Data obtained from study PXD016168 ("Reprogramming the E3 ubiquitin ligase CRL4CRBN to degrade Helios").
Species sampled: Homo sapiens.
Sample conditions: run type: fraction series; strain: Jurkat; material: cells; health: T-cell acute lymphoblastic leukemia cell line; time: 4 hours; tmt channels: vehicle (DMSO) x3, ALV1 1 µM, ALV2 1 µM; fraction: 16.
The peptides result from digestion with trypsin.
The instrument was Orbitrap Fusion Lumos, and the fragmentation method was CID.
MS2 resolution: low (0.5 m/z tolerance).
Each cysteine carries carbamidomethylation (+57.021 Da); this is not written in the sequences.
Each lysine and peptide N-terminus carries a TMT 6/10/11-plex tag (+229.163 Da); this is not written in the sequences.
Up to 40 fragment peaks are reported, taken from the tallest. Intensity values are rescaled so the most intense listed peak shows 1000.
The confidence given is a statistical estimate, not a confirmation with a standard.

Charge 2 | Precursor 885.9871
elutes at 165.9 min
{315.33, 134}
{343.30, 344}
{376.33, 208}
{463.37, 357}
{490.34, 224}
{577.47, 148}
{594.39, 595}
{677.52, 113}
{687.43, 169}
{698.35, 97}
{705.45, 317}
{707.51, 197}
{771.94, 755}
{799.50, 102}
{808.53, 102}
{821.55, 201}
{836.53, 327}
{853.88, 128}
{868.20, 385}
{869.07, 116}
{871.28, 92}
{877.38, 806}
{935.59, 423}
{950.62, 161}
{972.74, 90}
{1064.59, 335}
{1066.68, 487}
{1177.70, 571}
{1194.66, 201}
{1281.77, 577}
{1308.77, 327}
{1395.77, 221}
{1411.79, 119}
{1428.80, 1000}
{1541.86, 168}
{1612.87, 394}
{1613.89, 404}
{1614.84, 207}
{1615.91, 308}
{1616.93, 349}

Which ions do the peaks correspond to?
1428.80 y10 | 877.38 precursor-H2O++ | 594.39 y3 | 1281.77 y9 | 1177.70 b8 | 1066.68 y7 | 935.59 y6 | 463.37 y2 | 343.30 b1 | 1064.59 b7 | 1308.77 b9 | 836.53 b5 | 705.45 b4 | 490.34 b2 | 1395.77 b10 | 376.33 y1 | 821.55 y5 | 1194.66 y8 | 707.51 y4 | 687.43 b4-H2O | 950.62 b6 | 577.47 b3 | 315.33 a1 | 1411.79 y10-NH3 | 677.52 a4 | 808.53 a5

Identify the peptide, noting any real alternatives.
IFSQMNNIMSK
P(correct): 0.99

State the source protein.
Dual E2 ubiquitin-conjugating enzyme/E3 ubiquitin-protein ligase BIRC6 (BIRC6, Q9NR09), residues 645 to 655.

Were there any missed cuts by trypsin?
No, none.

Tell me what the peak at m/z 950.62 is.
Ion: b6. m/z: 950.62. Corresponds to the first 6 residues (IFSQMN), charge 1+.

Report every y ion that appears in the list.
y1, y2, y3, y4, y5, y6, y7, y8, y9 and y10.